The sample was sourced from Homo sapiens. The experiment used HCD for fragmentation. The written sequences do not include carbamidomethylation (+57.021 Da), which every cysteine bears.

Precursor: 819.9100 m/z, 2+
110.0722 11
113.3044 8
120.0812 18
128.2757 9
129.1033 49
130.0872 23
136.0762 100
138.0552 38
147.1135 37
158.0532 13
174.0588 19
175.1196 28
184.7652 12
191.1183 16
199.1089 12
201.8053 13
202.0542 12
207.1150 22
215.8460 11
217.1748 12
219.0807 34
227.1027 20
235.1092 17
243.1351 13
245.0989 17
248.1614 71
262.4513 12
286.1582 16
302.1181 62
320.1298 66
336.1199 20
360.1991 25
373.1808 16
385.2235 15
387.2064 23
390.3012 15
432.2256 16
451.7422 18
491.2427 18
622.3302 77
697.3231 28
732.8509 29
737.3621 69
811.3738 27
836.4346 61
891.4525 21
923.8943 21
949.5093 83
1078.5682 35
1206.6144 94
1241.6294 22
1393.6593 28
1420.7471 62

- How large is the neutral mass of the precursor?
  1637.805 Da, where the mass equals 2 times (m/z − 1.00728).

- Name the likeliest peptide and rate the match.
  #1 AM(ox)TIQELVDYVNAR (high)

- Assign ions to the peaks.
  136.0762 Imm-Y; 1206.6144 y10; 949.5093 y8; 622.3302 y5; 737.3621 y6; 320.1298 b3; 1420.7471 y12; 302.1181 b3-H2O; 836.4346 y7; 1078.5682 y9; 219.0807 b2; 1393.6593 b12; 175.1196 y1; 360.1991 y3; 243.1351 int EL